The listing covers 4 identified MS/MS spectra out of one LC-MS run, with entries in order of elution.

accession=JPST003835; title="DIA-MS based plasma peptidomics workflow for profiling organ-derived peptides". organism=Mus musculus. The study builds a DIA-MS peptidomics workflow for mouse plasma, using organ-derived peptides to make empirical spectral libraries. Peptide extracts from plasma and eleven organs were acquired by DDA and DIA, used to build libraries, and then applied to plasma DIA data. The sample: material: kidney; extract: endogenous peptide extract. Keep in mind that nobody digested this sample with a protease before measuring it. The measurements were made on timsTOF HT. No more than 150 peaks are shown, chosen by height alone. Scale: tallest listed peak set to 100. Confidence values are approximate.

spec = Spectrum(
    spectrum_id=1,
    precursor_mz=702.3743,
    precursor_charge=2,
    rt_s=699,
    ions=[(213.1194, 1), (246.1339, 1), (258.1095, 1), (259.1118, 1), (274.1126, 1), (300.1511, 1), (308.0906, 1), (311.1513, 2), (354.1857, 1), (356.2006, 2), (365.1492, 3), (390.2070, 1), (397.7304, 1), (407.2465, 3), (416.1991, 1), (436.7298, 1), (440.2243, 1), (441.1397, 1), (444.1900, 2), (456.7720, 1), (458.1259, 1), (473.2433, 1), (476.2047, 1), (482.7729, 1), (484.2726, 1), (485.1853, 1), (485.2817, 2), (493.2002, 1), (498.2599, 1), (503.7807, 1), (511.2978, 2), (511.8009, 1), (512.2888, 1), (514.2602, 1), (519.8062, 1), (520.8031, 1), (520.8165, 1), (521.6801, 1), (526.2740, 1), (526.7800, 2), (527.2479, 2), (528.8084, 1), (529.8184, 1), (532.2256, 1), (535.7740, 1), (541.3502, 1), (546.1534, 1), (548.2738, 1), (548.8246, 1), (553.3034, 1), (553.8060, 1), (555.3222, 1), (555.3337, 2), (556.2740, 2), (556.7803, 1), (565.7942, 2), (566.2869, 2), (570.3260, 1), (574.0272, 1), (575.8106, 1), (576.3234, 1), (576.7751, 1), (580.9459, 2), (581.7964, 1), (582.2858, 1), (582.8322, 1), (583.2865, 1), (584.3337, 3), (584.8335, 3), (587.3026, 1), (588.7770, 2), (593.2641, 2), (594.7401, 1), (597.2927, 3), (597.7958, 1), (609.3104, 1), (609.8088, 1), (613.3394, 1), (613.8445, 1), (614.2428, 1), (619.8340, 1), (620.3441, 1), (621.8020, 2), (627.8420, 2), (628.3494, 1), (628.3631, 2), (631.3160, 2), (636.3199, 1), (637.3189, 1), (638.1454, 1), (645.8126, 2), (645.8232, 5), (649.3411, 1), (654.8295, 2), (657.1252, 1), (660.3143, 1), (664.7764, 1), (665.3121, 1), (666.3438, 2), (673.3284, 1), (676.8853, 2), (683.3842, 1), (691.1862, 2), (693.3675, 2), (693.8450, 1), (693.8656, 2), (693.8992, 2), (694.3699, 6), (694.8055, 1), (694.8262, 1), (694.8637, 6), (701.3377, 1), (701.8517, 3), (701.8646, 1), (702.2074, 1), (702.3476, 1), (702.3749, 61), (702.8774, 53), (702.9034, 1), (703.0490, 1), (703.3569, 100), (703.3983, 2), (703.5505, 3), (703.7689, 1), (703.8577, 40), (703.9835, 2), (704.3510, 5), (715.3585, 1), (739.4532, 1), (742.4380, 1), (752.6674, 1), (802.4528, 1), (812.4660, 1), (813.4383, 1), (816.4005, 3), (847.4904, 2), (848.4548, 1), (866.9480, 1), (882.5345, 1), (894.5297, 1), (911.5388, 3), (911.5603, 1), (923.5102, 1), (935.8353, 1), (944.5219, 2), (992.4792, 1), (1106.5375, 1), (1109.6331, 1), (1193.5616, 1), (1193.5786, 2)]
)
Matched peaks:
365.1492 → y3 +QSM
493.2002 → y4 +Q
485.2817 → b4
613.3394 → b5 +Q
812.4660 → b7 +KA
911.5388 → b8 +V
584.3337 → b10^2 +QQ
627.8420 → b11^2 +S
354.1857 → b3-H2O
397.7304 → b7-H2O^2
511.2978 → b9-H2O^2
575.8106 → b10-NH3^2
693.3675 → precursor-H2O^2
702.3749 → precursor^2
511.8009 → b9-H2O^2 M+1
584.8335 → b10^2 M+1
628.3494 → b11^2 M+1
693.8656 → precursor-H2O^2 M+1
702.8774 → precursor^2 M+1
Leading candidate: RQSLQKAVQQSM
Probability: 0.90
Mods: none; Share of listed intensity explained: 31%; Protein match: Tax1-binding protein 3 (Tax1bp3, Q9DBG9); Protein positions: 111-122
Probable second peptide in the scan: STSWKTMRQSPP (2+, m/z 703.35): y6 715.3585, y7 816.4005, b9 1106.5375, b10 1193.5616

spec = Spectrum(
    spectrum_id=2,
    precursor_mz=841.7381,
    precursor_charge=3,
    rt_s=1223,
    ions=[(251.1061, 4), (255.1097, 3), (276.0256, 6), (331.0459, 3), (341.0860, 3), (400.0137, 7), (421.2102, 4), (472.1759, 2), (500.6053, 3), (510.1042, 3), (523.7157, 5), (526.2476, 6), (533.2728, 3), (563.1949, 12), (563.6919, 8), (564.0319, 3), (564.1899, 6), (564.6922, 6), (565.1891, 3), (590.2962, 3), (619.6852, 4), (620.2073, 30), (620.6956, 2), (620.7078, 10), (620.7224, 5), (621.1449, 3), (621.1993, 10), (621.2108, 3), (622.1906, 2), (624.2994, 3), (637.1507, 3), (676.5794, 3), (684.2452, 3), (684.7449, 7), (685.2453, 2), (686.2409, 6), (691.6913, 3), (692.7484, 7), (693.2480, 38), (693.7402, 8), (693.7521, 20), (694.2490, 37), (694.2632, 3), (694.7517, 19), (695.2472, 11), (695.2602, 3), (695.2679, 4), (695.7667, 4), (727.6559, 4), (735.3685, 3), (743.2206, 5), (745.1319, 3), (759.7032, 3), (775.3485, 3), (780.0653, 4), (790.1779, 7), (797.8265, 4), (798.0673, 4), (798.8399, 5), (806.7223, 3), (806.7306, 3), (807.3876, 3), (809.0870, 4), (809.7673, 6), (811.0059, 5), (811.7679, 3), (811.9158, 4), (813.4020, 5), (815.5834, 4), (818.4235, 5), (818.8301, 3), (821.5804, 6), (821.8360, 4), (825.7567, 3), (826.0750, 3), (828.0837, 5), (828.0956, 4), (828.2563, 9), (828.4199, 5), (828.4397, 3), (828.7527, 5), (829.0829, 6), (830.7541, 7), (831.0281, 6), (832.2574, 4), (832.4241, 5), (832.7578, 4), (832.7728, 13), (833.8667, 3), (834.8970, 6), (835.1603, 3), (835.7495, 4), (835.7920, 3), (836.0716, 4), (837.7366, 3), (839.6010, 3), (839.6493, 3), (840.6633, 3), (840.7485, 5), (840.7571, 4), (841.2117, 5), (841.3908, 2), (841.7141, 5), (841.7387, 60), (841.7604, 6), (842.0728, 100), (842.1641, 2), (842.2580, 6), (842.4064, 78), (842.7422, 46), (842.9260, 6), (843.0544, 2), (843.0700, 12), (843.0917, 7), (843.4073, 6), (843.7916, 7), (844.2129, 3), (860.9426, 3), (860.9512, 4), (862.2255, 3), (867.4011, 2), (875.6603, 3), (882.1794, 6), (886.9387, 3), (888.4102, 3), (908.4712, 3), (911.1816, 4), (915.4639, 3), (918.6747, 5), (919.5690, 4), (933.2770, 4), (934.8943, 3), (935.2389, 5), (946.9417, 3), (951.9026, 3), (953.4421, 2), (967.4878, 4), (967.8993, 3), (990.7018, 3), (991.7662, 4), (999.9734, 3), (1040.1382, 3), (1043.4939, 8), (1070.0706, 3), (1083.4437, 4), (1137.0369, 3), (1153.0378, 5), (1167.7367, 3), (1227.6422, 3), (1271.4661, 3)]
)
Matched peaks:
526.2476 → y5
590.2962 → y10^2
888.4102 → y15^2
1137.0369 → y20^2
251.1061 → b2 +SY
421.2102 → b4 +AV
1153.0378 → b20^2
1043.4939 → y18-NH3^2
835.7495 → precursor-H2O^3
836.0716 → precursor-NH3^3
841.7387 → precursor^3
842.0728 → precursor^3 M+1
842.4064 → precursor^3 M+2
842.7422 → precursor^3 M+3
Leading candidate: SYAVQAKFGDYNKEMHKSGYLS
Probability: 0.90
Mods: none; Share of listed intensity explained: 31%; Protein match: Ezrin (Ezr, P26040); Protein positions: 127-148

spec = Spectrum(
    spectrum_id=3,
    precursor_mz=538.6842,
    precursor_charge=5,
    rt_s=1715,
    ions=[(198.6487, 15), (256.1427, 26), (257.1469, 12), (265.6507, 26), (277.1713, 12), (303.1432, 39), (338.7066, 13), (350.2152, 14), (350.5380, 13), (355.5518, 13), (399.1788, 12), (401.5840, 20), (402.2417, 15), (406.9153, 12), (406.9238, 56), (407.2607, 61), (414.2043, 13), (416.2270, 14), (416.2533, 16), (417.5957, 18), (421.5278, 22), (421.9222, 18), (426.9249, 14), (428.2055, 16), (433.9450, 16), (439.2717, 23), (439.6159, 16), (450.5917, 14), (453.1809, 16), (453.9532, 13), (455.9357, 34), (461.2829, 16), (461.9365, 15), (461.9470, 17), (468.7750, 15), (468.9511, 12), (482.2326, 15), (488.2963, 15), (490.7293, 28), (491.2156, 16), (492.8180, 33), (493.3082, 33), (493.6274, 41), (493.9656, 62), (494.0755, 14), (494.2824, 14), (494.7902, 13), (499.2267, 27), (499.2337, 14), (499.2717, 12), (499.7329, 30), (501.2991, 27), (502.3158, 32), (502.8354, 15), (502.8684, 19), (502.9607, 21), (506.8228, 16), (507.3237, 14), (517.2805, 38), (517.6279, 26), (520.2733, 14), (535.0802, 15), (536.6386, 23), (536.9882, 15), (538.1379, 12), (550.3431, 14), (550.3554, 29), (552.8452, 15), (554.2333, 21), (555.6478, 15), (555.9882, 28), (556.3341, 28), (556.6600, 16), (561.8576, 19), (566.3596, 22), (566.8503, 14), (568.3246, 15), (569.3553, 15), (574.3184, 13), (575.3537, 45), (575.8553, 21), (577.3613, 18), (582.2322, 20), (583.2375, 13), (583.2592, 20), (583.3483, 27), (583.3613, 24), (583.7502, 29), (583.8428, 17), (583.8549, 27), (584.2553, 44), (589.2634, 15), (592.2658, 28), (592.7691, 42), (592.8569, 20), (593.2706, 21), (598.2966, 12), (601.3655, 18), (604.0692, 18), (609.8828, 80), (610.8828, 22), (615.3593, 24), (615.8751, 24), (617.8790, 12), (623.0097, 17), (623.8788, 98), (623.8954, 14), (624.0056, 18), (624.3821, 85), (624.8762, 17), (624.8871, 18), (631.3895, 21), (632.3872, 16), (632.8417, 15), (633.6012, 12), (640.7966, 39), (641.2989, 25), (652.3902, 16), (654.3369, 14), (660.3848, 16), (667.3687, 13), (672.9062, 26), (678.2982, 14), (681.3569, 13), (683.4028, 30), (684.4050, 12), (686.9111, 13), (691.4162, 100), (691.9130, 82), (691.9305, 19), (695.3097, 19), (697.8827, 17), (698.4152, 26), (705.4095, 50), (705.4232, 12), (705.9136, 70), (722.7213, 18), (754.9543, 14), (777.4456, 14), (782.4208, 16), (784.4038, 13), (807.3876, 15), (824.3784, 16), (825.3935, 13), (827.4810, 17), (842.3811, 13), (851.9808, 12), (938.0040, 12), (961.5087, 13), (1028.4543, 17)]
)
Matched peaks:
303.1432 → y2 +FH
416.2270 → y3 +L
517.2805 → y4 +T
654.3369 → y5 +H
825.3935 → y7 +GN
499.2267 → y9^2 +GD
592.2658 → y10^2 +W
640.7966 → y11^2 +P
667.3687 → b5
468.7750 → b7^2 +IR
583.3483 → b9^2 +TK
705.4095 → b11^2 +PF
502.9607 → b12^3 +P
961.5087 → b16^2
499.2717 → y4-H2O
807.3876 → y7-H2O
583.2592 → y10-H2O^2
583.7502 → y10-NH3^2
535.0802 → precursor-H2O^5
499.7329 → y9^2 M+1
641.2989 → y11^2 M+1
705.9136 → b11^2 M+1
Leading candidate: YPHLRIRTKPFPWGDGNHTLFH
Probability: 0.90
Mods: none; Share of listed intensity explained: 17%; Protein match: Cytochrome c oxidase subunit 6A1, mitochondrial (Cox6a1, P43024); Protein positions: 76-97

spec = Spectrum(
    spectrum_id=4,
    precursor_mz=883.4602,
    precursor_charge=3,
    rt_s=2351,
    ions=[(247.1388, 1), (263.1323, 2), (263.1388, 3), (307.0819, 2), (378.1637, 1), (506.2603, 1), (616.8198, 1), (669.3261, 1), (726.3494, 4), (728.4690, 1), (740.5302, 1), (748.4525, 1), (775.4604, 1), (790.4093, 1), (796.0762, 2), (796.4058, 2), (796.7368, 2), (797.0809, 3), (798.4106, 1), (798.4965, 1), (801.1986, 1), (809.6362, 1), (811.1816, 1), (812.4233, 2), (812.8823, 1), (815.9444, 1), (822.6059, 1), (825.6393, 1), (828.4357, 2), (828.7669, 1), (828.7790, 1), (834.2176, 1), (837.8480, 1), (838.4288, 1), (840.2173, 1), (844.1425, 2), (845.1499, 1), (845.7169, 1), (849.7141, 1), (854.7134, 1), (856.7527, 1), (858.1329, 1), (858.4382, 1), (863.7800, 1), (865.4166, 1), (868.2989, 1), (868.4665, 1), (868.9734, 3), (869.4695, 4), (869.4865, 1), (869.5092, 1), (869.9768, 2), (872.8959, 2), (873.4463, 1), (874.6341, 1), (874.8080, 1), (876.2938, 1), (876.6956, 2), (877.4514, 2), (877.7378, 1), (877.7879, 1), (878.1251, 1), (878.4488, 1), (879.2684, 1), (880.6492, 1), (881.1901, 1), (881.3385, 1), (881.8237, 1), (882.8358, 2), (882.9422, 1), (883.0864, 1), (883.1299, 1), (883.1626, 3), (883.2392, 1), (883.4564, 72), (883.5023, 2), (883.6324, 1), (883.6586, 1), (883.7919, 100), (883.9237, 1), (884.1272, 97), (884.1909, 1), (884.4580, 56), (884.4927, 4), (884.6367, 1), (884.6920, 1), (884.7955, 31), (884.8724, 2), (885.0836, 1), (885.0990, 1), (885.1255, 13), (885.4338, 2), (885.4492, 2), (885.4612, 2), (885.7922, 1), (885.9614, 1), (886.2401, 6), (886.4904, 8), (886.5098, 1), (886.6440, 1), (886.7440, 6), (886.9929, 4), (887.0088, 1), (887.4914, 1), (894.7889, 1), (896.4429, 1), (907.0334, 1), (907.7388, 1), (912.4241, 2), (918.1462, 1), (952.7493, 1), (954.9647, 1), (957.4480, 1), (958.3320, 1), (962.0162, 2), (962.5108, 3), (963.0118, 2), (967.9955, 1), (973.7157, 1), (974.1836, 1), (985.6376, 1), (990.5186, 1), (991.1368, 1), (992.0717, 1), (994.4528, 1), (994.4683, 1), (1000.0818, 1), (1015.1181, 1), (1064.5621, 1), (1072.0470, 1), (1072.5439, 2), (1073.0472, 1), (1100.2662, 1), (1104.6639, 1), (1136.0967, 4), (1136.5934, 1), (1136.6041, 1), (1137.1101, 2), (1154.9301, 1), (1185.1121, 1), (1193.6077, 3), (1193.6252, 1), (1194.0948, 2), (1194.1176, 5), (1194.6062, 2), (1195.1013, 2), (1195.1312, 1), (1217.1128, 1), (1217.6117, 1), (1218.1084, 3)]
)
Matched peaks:
263.1388 → y2 +PF
378.1637 → y3 +D
506.2603 → y4 +K
669.3261 → y5 +Y
726.3494 → y6 +G
912.4241 → y7 +W
798.4106 → y13^2
1064.5621 → y17^2
1217.1128 → y20^2 +SSM
812.4233 → b14^2
868.9734 → b15^2 +L
962.0162 → b16^2 +W
990.5186 → b17^2 +G
1072.0470 → b18^2 +Y
1136.0967 → b19^2 +K
1193.6077 → b20^2 +D
1185.1121 → b20-NH3^2
877.4514 → precursor-H2O^3
883.4564 → precursor^3
869.4695 → b15^2 M+1
869.9768 → b15^2 M+2
877.7879 → precursor-H2O^3 M+1
878.1251 → precursor-H2O^3 M+2
962.5108 → b16^2 M+1
963.0118 → b16^2 M+2
1072.5439 → b18^2 M+1
1073.0472 → b18^2 M+2
1136.5934 → b19^2 M+1
1136.6041 → b19^2 M+1
1137.1101 → b19^2 M+2
1194.1176 → b20^2 M+1
1217.6117 → y20^2 M+1
1218.1084 → y20^2 M+2
Leading candidate: SKSSMFQTRSLKELLWGYKDPF
Probability: 0.90
Mods: none; Share of listed intensity explained: 23%; Protein match: Platelet glycoprotein 4 (Cd36, Q08857); Protein positions: 165-186